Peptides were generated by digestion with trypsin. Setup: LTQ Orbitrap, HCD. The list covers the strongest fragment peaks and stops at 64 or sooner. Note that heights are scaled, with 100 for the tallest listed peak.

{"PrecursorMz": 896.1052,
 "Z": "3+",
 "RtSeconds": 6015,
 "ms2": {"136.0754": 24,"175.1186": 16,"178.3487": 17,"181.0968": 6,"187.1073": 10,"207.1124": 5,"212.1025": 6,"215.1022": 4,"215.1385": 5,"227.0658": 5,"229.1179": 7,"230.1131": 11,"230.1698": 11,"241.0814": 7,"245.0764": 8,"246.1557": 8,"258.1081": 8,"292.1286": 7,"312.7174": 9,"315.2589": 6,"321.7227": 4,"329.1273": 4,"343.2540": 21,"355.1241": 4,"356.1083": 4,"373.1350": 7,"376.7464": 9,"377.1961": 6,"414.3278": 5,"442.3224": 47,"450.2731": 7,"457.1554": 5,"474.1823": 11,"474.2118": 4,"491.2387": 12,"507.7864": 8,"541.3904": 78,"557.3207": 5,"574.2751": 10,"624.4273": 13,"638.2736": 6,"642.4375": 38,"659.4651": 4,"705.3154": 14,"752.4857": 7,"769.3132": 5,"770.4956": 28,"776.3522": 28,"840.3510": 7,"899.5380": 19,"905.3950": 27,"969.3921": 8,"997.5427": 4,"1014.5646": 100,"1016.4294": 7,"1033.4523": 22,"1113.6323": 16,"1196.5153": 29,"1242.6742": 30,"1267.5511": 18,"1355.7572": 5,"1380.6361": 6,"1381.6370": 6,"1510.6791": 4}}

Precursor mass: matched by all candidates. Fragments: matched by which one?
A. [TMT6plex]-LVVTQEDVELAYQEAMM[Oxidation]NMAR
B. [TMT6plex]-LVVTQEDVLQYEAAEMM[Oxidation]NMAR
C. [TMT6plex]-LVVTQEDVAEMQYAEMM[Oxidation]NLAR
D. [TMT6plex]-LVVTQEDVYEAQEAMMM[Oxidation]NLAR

Answer: A
How many b and y ions does each candidate match? 18 for A, 15 for B, 10 for C and 10 for D.

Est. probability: 95%
Not ruled out: [TMT6plex]-LVVTQEDVELAYQEAM[Oxidation]MNMAR [5%]
Annotated peaks, taking the likeliest candidate: 136.0754 -> imm(Y) | 175.1186 -> y_1 | 187.1073 -> int. DV-CO | 212.1025 -> int. TQ-H2O | 215.1022 -> int. DV | 227.0658 -> int. ED-H2O | 229.1179 -> int. VE | 230.1131 -> int. TQ | 230.1698 -> whole tag | 245.0764 -> int. ED | 246.1557 -> y_2 | 258.1081 -> int. QE | 292.1286 -> int. YQ | 315.2589 -> a_1 | 343.2540 -> b_1 | 355.1241 -> int. QED-H2O | 373.1350 -> int. QED | 377.1961 -> y_3 | 414.3278 -> a_2 | 442.3224 -> b_2 | 474.1823 -> int. TQED | 474.2118 -> y_4-NH3 | 491.2387 -> y_4 | 541.3904 -> b_3 | 574.2751 -> y_5-CH4SO | 624.4273 -> b_4-H2O | 638.2736 -> y_5 | 642.4375 -> b_4 | 705.3154 -> y_6-CH4SO | 752.4857 -> b_5-H2O | 769.3132 -> y_6 | 770.4956 -> b_5 | 776.3522 -> y_7-CH4SO | 840.3510 -> y_7 | 899.5380 -> b_6 | 905.3950 -> y_8-CH4SO | 969.3921 -> y_8 | 997.5427 -> b_7-NH3 | 1014.5646 -> b_7 | 1033.4523 -> y_9-CH4SO | 1113.6323 -> b_8 | 1196.5153 -> y_10-CH4SO | 1242.6742 -> b_9 | 1267.5511 -> y_11-CH4SO | 1355.7572 -> b_10 | 1380.6361 -> y_12-CH4SO | 1381.6370 -> y_12-CH4SO isotope